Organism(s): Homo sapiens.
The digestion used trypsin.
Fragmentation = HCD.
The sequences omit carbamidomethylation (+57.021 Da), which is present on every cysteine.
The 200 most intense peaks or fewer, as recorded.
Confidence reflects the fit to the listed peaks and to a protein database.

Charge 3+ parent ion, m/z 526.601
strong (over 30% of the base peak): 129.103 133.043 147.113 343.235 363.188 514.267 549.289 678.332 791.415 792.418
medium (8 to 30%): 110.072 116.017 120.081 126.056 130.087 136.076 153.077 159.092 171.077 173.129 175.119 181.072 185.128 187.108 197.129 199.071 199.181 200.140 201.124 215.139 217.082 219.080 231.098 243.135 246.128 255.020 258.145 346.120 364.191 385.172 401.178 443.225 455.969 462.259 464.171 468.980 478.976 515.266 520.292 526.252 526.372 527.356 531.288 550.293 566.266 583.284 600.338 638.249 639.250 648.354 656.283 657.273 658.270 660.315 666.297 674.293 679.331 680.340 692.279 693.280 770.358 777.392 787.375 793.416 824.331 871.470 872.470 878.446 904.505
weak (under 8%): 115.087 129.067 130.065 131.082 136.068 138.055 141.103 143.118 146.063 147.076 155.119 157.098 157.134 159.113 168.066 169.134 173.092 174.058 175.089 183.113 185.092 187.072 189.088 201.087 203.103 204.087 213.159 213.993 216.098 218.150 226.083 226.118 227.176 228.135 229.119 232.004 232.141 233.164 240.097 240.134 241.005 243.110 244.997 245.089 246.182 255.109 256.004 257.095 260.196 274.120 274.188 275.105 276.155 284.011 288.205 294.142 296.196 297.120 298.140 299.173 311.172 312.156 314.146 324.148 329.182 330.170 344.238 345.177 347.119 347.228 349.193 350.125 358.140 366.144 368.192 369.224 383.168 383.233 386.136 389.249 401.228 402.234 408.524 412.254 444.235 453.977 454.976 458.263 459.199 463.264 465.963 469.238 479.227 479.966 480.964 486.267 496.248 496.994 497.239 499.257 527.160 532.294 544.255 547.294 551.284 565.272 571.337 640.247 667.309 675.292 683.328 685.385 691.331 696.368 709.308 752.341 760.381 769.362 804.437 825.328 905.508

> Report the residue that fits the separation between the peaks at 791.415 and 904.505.
Between the peaks lies a gap of 113.090, matching leucine or isoleucine (L/I), for which the residue mass is 113.084.

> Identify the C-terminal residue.
Residue: lysine (K).

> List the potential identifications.
1. LSQNACILESVSEK	very high

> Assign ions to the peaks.
147.113  y1
276.155  y2
363.188  y3
462.259  y4
549.289  y5
678.332  y6
791.415  y7
904.505  y8
201.124  b2
329.182  b3
443.225  b4
514.267  b5
674.293  b6
787.375  b7
129.103  y1-H2O
130.087  y1-NH3
258.145  y2-H2O
345.177  y3-H2O
173.092  y3-H2O++
660.315  y6-H2O
444.235  y8-NH3++
183.113  b2-H2O
311.172  b3-H2O
312.156  b3-NH3
496.248  b5-H2O
497.239  b5-NH3
656.283  b6-H2O
657.273  b6-NH3
769.362  b7-H2O
770.358  b7-NH3
173.129  a2
486.267  a5
159.113  internal SV-CO
187.108  internal SV
189.088  internal ES-CO
199.071  internal ES-H2O
199.181  internal IL-CO
215.139  internal LE-CO
216.098  internal SQ
217.082  internal ES
227.176  internal IL
243.110  internal QN
243.135  internal LE
246.128  internal CI-CO
274.120  internal CI
314.146  internal QNA
346.120  internal NAC
401.178  internal SQNA
459.199  internal NACI
133.043  Imm-C(cam)
347.119  internal NAC iso1
364.191  y3 iso1
463.264  y4 iso1
515.266  b5 iso1
550.293  y5 iso1
675.292  b6 iso1
679.331  y6 iso1
680.340  y6 iso2
792.418  y7 iso1
793.416  y7 iso2
905.508  y8 iso1

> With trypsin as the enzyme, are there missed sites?
Zero missed sites.

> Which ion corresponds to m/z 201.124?
Ion: b2. m/z: 201.124. Corresponds to the first 2 residues (LS), charge 1+.